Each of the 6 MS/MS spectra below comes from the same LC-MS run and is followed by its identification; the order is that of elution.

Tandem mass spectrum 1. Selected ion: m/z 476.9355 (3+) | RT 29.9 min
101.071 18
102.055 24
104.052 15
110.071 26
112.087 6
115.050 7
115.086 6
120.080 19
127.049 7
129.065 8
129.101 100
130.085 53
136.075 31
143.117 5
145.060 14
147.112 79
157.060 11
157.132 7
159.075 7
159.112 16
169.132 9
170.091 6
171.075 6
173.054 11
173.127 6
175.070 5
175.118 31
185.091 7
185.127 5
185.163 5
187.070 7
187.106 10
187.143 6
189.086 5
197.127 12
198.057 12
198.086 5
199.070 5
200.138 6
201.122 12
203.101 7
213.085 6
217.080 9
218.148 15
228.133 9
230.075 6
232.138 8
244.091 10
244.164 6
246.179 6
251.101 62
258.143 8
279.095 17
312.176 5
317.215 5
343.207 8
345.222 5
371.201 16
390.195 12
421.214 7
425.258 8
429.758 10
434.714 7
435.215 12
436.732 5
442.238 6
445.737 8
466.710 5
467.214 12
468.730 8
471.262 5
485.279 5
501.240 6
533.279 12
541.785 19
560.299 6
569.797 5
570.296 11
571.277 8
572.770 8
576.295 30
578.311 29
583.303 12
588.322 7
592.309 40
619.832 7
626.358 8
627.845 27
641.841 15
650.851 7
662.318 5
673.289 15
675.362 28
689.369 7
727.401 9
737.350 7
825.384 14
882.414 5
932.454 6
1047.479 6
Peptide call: RVDAENRLQTVK [very strong, 99%]
Interpreted peaks:
- y1-H2O, 129.10
- y1, 147.11
- y1-NH3, 130.09
- b10++, 592.31
- y10-H2O++, 578.31
- y11-H2O++, 627.85
- immonium E, 102.06
- b9++, 541.79
- b2-NH3++, 120.08
- immonium Q, 101.07
- b3, 371.20
- b11++, 641.84
- b10-H2O++, 583.30
- y7++, 429.76
- b5, 571.28
- a3, 343.21
- b7++, 421.21
- y2, 246.18
- b4, 442.24
- immonium R-NH3, 112.09

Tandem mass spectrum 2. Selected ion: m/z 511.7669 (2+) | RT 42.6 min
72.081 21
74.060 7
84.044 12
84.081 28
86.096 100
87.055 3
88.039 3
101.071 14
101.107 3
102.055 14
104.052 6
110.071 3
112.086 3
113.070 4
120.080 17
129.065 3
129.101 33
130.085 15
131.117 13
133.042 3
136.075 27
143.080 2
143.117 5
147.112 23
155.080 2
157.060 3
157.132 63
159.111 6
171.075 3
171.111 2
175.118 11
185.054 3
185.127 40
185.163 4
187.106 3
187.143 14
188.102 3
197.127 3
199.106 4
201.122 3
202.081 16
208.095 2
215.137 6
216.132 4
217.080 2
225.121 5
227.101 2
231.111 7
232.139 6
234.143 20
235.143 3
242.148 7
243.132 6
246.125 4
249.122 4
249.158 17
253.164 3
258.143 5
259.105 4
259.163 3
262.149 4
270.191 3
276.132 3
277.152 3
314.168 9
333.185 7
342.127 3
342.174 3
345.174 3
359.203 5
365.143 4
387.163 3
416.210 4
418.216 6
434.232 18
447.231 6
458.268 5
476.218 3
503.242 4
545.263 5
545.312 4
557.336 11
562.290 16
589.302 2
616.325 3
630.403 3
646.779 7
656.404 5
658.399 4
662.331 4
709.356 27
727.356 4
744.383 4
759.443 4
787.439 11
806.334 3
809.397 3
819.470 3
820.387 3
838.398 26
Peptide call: ALEFQTTGR [very strong, 99%]
Interpreted peaks:
- immonium L/I, 86.10
- a2, 157.13
- b2, 185.13
- y6, 709.36
- y7, 838.40
- y4, 434.23
- immonium F, 120.08
- y5, 562.29
- immonium E, 102.06
- immonium Q, 101.07
- immonium E-H2O, 84.04
- y1, 175.12
- b3, 314.17
- y3, 333.19
- immonium T, 74.06
- y2, 232.14
- y5-NH3, 545.26
- y7-H2O, 820.39
- immonium R-NH3, 112.09

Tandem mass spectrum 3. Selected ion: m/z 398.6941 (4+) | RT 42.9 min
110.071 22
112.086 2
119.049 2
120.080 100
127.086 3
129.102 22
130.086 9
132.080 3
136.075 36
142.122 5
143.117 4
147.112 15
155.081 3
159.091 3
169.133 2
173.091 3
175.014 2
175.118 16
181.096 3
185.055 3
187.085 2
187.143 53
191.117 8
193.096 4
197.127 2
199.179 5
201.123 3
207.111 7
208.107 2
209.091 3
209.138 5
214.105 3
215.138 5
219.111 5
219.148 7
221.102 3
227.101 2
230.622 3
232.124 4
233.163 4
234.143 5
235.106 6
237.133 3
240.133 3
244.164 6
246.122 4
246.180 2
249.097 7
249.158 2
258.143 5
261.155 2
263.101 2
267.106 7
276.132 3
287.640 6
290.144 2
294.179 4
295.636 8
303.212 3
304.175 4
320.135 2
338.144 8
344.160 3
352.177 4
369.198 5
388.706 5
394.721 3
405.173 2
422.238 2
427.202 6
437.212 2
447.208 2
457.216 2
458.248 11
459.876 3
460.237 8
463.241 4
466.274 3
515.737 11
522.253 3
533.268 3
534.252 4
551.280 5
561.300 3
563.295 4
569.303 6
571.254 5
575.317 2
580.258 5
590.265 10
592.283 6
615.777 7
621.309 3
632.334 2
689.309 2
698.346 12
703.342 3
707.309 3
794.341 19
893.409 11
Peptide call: TIFAEHVSDEC[Carbamidomethyl]KR [very strong, 99%]
Interpreted peaks:
- immonium F, 120.08
- a2, 187.14
- immonium H, 110.07
- y6, 794.34
- y1, 175.12
- y8++, 515.74
- y7, 893.41
- internal-AEH, 338.14
- internal-FA-CO, 191.12
- y10++, 615.78
- internal-EH-H2O, 249.10
- internal-EH, 267.11
- y4, 592.28
- y4-H2O++, 287.64
- internal-HV-CO, 209.14
- b2, 215.14
- internal-FA, 219.11
- y9-H2O++, 571.25
- y9++, 580.26
- y3++, 232.12
- y3, 463.24
- internal-HV, 237.13
- y5, 707.31
- y2, 303.21
- y11+++, 459.88
- y8+++, 344.16
- y7++, 447.21
- internal-AEH-H2O, 320.14
- internal-AEHV, 437.21
- immonium R-NH3, 112.09
- y11++, 689.31
- b2-H2O, 197.13

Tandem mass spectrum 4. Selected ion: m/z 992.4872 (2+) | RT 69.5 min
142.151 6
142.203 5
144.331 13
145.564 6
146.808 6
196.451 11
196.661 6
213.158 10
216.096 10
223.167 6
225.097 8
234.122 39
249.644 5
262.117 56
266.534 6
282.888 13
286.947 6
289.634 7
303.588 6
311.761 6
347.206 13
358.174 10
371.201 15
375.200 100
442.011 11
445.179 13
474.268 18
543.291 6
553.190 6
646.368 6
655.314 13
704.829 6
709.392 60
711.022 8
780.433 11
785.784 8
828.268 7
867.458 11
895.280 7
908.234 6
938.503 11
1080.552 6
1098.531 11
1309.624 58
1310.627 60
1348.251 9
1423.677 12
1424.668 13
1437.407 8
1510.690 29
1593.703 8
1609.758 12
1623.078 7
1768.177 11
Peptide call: NFLVSNPNC[Carbamidomethyl]ASAPQLHSK [very strong, 99%]
Interpreted peaks:
- b3, 375.20
- y6, 709.39
- y12 M+1, 1310.63
- y12, 1309.62
- b2, 262.12
- a2, 234.12
- y14, 1510.69
- b4, 474.27
- y3, 371.20
- y12++, 655.31
- a3, 347.21
- y13 M+1, 1424.67
- y15, 1609.76
- y13, 1423.68
- y7, 780.43
- y9, 938.50
- y8, 867.46
- y10, 1098.53
- b3-NH3, 358.17
- internal-LV, 213.16
- internal-HS, 225.10
- b5-H2O, 543.29

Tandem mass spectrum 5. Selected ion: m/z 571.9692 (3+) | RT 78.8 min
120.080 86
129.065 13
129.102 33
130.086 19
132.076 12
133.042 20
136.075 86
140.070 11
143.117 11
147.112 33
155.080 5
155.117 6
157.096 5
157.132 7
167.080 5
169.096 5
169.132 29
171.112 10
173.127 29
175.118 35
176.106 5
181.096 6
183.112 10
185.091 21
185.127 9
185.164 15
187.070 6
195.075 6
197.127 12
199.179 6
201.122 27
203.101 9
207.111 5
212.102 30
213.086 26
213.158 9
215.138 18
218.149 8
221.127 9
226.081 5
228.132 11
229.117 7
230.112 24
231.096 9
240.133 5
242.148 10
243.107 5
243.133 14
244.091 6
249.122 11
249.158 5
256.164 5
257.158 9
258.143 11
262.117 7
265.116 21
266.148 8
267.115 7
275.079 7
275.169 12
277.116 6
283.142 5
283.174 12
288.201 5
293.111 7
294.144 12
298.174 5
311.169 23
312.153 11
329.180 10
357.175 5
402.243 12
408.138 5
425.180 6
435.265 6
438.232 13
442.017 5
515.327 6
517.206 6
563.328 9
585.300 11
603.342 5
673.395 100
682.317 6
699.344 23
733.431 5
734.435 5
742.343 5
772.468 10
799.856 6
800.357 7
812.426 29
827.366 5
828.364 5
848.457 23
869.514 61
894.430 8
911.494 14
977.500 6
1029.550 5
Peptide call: GATVIENC[Carbamidomethyl]PVTGIQVR [very strong, 99%]
Interpreted peaks:
- y6, 673.40
- y8, 869.51
- y1, 175.12
- b3-H2O, 212.10
- b3, 230.11
- b4-H2O, 311.17
- immonium C(cam), 133.04
- b2, 129.07
- y3, 402.24
- internal-VTG, 258.14
- y7, 772.47
- b4, 329.18
- y2-NH3, 257.16
- y8++, 435.27
- internal-IENC[Carbamidomethyl], 517.21
- y4, 515.33
- internal-PVT, 298.17
- internal-VTG-H2O, 240.13
- y9, 1029.55
- internal-IEN, 357.18
- b8-H2O M+1, 828.36
- b8-H2O, 827.37

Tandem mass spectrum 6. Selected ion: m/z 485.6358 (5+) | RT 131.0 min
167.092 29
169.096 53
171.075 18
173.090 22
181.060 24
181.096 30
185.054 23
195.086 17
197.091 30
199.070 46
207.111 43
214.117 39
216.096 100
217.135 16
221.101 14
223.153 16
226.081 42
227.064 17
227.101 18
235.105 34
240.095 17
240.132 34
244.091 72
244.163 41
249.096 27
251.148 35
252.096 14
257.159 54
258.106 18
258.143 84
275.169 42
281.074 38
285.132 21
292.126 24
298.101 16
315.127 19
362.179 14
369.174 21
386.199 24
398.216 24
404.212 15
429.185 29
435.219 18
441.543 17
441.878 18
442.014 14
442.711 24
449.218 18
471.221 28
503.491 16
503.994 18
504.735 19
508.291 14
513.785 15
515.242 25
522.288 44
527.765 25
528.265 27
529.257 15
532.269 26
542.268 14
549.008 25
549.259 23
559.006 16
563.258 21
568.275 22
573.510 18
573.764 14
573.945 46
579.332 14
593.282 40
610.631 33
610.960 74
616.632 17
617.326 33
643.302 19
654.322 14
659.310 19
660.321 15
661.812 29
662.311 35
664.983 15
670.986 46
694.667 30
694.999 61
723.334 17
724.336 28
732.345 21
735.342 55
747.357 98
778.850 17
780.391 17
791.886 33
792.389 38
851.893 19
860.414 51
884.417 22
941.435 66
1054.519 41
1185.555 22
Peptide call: VNEAYQHLFHMLGHSQQEQK [very strong, 99%]
Interpreted peaks:
- y6, 747.36
- y2-NH3, 258.14
- y8, 941.44
- y17+++ M+1, 695.00
- y12++, 735.34
- y2-H2O, 257.16
- y14++, 860.41
- y14+++, 573.95
- y16+++, 670.99
- y2, 275.17
- y9, 1054.52
- y10++, 593.28
- b2, 214.12
- y13++ M+1, 792.39
- y11++ M+1, 662.31
- y13++, 791.89
- b2-NH3, 197.09
- y17+++, 694.67
- y11++, 661.81
- internal-YQH, 429.19
- y8++, 471.22
- y13+++, 528.27
- y4, 532.27
- y9++, 527.77
- y4-NH3, 515.24
- y3-H2O, 386.20
- internal-HLF, 398.22
- y7++, 442.71
- y7, 884.42
- y10, 1185.56
- internal-NEA, 315.13
- y5-NH3, 643.30
- y11+++ M+1, 441.88
- y15+++, 616.63
- y11+++, 441.54
- y5, 660.32
- y3, 404.21
- internal-LFHM, 529.26
- internal-YQHL, 542.27

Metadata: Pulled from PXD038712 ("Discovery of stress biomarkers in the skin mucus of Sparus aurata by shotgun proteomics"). Taxon: Sparus aurata. Sample details: material: skin mucus; treatment: repeated net-handling. Digestion enzyme: trypsin. Note that the instrument was Q Exactive.